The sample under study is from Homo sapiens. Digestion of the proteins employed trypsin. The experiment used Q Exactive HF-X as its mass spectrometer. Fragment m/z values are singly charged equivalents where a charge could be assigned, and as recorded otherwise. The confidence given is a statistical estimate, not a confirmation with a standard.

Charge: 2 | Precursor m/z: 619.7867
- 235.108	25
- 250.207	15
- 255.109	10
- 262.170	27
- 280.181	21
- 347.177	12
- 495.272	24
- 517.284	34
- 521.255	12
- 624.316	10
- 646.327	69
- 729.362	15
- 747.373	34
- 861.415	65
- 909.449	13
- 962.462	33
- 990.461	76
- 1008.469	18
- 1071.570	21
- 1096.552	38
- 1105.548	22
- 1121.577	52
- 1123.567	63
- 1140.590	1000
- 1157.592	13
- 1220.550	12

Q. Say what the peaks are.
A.
280.181 y2 +EK[Label:2H(4)]
495.272 y4 +TN
624.316 y5 +E
909.449 y8 +DAV
1071.570 y9 +R[Label:13C(6)]
262.170 y2-H2O
347.177 b3-H3PO4
517.284 b5-H3PO4
646.327 b6-H3PO4
747.373 b7-H3PO4
861.415 b8-H3PO4
990.461 b9-H3PO4

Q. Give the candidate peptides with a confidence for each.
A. S[Phospho]R[Label:13C(6)]DAVETNEK[Label:2H(4)]
Posterior probability: 99%

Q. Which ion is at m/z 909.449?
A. For m/z 909.449, the assignment is y8: the last 8 residues (DAVETNEK), charge 1+.